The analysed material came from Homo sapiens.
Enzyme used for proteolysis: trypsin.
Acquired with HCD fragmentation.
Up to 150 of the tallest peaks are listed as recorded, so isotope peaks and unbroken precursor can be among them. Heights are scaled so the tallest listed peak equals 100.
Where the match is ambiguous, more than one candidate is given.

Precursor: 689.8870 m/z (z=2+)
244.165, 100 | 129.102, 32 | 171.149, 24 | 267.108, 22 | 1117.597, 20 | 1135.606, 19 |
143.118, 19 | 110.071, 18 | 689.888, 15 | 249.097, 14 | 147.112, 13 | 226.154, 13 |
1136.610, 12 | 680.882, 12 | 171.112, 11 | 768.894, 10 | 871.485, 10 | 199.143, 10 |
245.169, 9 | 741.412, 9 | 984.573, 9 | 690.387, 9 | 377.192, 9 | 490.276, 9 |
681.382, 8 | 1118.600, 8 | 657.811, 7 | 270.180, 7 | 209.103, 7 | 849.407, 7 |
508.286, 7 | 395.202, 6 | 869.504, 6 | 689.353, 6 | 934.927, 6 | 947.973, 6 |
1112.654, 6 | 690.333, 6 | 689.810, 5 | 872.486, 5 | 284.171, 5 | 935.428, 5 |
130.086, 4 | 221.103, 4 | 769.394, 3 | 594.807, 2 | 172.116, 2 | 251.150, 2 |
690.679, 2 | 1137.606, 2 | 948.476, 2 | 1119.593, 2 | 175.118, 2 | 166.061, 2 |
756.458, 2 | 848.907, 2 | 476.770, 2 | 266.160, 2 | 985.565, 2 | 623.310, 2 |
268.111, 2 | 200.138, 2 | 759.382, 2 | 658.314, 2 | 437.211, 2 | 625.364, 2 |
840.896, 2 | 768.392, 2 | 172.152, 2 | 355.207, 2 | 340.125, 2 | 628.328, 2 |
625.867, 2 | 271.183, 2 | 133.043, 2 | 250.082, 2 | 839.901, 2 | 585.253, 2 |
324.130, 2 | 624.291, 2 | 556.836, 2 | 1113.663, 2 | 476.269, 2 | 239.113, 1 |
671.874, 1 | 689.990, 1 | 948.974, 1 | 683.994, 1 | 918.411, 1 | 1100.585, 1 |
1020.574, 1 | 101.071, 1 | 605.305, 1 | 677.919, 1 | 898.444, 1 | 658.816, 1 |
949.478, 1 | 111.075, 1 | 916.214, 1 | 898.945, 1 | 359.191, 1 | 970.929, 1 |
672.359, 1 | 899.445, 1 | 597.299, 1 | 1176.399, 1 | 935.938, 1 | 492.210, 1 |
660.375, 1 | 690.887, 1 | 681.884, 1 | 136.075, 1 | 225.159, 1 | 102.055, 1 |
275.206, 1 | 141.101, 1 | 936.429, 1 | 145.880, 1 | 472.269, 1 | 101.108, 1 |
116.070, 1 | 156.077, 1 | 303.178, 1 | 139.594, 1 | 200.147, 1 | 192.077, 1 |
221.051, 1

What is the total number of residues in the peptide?
12 residues in total.

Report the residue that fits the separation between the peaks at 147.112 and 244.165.
The separation is 97.053, consistent with proline (P) at residue mass 97.053.

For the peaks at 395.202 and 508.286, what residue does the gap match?
With a residue mass of 113.084, leucine or isoleucine (L/I) matches the gap of 113.084.

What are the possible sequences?
EHKLN(deam)GKVIDPK - 0.99

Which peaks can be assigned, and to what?
147.11 y1, 244.17 y2, 359.19 y3, 756.46 y7, 871.49 y8, 984.57 y9, 1112.65 y10, 556.84 y10²⁺, 625.36 y11²⁺, 267.11 b2, 395.20 b3, 508.29 b4, 623.31 b5, 1020.57 b9, 1135.61 b10, 129.10 y1-H2O, 130.09 y1-NH3, 226.15 y2-H2O, 249.10 b2-H2O, 377.19 b3-H2O, 490.28 b4-H2O, 605.31 b5-H2O, 1117.60 b10-H2O, 102.06 a1, 239.11 a2, 680.88 parent-H2O²⁺, 689.89 parent²⁺, 266.16 internal HK, 101.11 immonium K, 110.07 immonium H, 111.08 immonium H+i, 245.17 y2+i, 268.11 b2+i, 625.87 y11²⁺+i, 681.38 parent-H2O²⁺+i, 681.88 parent-H2O²⁺+2i, 690.39 parent²⁺+i, 690.89 parent²⁺+2i, 872.49 y8+i, 1113.66 y10+i, 1118.60 b10-H2O+i, 1119.59 b10-H2O+2i, 1136.61 b10+i, 1137.61 b10+2i

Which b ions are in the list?
b2, b3, b4, b5, b9 and b10.

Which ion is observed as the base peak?
The ion observed at m/z 244.165 is y2. It represents the last 2 residues (PK), charge 1+.

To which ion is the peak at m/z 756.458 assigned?
m/z 756.458 is identified as y7, representing the last 7 residues (GKVIDPK), charge 1+.

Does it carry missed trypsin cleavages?
Missed after K3 and K7; count 2.